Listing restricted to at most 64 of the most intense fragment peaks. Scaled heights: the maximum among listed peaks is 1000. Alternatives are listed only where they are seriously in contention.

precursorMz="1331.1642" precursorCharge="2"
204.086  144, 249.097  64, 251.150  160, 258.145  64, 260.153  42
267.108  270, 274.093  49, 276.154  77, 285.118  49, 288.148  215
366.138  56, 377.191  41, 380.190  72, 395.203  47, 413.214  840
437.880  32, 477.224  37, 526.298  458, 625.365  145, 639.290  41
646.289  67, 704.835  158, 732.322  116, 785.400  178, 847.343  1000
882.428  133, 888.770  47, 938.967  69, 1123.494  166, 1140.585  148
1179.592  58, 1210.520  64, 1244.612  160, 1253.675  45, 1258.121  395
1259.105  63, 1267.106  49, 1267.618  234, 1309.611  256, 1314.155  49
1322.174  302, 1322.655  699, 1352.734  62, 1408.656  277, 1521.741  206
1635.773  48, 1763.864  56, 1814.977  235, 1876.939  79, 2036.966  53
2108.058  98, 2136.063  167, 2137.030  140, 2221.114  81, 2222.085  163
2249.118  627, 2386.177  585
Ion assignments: 249.10 internal HE-H2O, 251.15 internal LH, 258.15 y2-H2O, 267.11 internal HE, 276.15 y2, 380.19 internal LHE, 395.20 y3-H2O, 413.21 y3, 526.30 y4, 625.37 y5, 785.40 y6, 882.43 b14^2, 938.97 b15^2, 1179.59 y19-H2O^2, 1258.12 b20^2, 1322.17 prec-H2O^2, 1322.66 prec-NH3^2, 1763.86 b14, 1876.94 b15, 2036.97 b16, 2136.06 b17, 2221.11 a18, 2249.12 b18, 2386.18 b19
Candidate: M[Carbamidomethyl]PC[Carbamidomethyl]TEDYLSLILNRLC[Carbamidomethyl]VLHEK (unlikely, 15%); [Carbamidomethyl]-MPC[Carbamidomethyl]TEDYLSLILNRLC[Carbamidomethyl]VLHEK (unlikely, 10%)
Too few site-determining ions to place the modification firmly.
Measured neutral mass: 2660.314 Da

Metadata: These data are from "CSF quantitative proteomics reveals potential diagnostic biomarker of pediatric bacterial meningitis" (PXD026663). Sample origin: Homo sapiens. Label-free proteomics of cerebrospinal fluid from children with bacterial meningitis, viral meningitis and non-infected hospital controls. The aim is to find proteins that distinguish bacterial meningitis from the other groups as diagnostic biomarkers. The sample: material: cerebrospinal fluid. Digest: trypsin. MS instrument: Q Exactive. Fragment m/z values are singly charged equivalents where a charge could be assigned, and as recorded otherwise.